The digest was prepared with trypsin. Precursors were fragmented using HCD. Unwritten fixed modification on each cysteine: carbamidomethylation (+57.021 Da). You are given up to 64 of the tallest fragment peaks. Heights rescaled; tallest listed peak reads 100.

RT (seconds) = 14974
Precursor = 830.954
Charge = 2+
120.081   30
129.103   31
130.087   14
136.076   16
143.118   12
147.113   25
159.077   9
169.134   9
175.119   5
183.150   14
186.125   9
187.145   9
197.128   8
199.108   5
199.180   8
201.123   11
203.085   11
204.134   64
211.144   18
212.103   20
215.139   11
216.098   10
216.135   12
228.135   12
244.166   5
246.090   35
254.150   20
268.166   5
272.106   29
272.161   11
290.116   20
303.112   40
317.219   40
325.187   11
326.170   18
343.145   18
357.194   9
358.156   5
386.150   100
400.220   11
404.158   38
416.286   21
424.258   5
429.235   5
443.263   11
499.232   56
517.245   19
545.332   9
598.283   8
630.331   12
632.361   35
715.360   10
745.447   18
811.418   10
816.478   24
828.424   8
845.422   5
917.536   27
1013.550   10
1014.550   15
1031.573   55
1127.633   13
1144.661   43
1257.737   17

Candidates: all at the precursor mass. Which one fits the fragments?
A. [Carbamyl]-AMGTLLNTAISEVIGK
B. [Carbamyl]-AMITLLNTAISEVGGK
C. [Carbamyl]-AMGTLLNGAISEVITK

It is A, [Carbamyl]-AMGTLLNTAISEVIGK.

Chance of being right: 0.99
Identified fragments:
129.103  y1-H2O
130.087  y1-NH3
147.113  y1
159.077  internal-GT
186.125  y2-H2O
187.145  internal-TL-CO
197.128  internal-TL-H2O
201.123  internal-IS
204.134  y2
215.139  internal-TL
216.098  internal-NT
228.135  internal-LN
246.090  b2
254.150  internal-GTL-H2O
272.106  internal-MGT-H2O
272.161  internal-GTL
290.116  internal-MGT
303.112  b3
317.219  y3
386.150  b4-H2O
400.220  internal-LNTA
404.158  b4
416.286  y4
429.235  internal-ISEV
499.232  b5-H2O
517.245  b5
545.332  y5
630.331  b6
632.361  y6
745.447  y7
816.478  y8
845.422  b8
917.536  y9
1013.550  y10-H2O
1014.550  y10-NH3
1031.573  y10
1127.633  y11-NH3
1144.661  y11
1257.737  y12